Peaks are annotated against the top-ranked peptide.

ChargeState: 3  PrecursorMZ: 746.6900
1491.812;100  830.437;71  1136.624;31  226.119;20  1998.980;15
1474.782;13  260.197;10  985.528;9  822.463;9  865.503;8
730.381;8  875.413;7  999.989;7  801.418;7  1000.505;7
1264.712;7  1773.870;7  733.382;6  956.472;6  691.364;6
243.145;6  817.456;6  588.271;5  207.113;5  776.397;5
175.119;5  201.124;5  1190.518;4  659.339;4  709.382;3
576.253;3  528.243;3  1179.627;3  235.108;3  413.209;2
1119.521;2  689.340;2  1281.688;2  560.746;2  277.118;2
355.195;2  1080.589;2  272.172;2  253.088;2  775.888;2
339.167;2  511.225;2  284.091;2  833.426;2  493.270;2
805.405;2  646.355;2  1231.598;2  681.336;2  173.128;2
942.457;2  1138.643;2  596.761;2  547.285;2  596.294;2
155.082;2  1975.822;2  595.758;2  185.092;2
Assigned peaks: 207.113 = a2+, 235.108 = b2+, 547.285 = y5+, 646.355 = y6+, 689.340 = y13++, 733.382 = y7+, 830.437 = y8+
Top candidate: AYDSVDPLFDDAVPSVNAQSK
Estimated probability: 0.90
Mods: none | Elemental formula: C98H148N24O36 | Precursor mass error: -0.3 ppm | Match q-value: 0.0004 | Protein match: Uncharacterized protein (NEMVEDRAFT_v1g240013, A7RQP4) | Position in protein: 155-175 | Organism: Nematostella vectensis | Precursor neutral mass: 2237.048 Da | Residues whose order the peaks leave open: A1-Y2, D3-L8, F9-V13, N17-K21

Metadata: Sample: Nematostella vectensis. Digest: trypsin. Instrument = Q Exactive. The peak lists were processed by MaxQuant, which moves fragments of known charge to their 1+ m/z.